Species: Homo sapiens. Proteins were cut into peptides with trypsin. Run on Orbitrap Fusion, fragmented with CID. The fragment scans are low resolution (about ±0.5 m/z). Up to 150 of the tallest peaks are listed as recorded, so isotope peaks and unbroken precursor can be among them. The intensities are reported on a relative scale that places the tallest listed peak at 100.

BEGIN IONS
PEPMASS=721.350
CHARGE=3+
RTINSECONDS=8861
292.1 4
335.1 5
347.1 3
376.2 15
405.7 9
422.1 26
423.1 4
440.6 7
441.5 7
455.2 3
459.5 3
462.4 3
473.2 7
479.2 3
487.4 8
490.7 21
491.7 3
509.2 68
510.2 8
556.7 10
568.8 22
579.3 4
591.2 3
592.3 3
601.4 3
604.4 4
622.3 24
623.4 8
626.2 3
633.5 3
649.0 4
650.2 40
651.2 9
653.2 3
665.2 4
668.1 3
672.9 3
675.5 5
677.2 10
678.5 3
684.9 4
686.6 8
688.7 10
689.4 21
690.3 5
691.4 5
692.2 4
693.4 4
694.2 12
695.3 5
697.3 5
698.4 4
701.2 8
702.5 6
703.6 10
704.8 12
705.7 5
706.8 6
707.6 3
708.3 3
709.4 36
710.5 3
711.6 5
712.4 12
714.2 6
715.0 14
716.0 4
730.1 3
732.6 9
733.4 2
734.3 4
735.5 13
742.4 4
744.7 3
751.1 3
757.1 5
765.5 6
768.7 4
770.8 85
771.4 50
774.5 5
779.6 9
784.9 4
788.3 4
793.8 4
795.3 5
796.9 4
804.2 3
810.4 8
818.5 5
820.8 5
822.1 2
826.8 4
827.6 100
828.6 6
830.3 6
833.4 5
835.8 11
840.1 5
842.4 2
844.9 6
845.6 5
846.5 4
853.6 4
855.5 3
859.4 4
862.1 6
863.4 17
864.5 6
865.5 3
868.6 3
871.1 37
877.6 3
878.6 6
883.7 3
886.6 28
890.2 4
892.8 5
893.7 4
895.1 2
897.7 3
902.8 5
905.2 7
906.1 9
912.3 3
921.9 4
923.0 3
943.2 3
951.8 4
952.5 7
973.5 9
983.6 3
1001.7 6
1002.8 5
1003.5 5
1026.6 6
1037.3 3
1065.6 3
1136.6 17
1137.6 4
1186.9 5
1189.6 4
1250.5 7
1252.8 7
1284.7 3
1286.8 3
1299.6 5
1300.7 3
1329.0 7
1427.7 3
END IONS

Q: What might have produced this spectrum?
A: (tmt)-PLC(cam)MNQYYQILSSC(cam)R, almost certain

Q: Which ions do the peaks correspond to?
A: 335.1 is y2, 422.1 is y3, 423.1 is y3 M+1, 509.2 is y4, 510.2 is y4 M+1, 568.8 is b7²⁺, 622.3 is y5, 623.4 is y5 M+1, 650.2 is b8²⁺, 735.5 is y6, 770.8 is b10²⁺, 827.6 is b11²⁺, 863.4 is y7, 864.5 is y7 M+1, 871.1 is b12²⁺, 973.5 is b6, 1026.6 is y8, 1136.6 is b7, 1137.6 is b7 M+1, 1189.6 is y9, 1427.7 is b9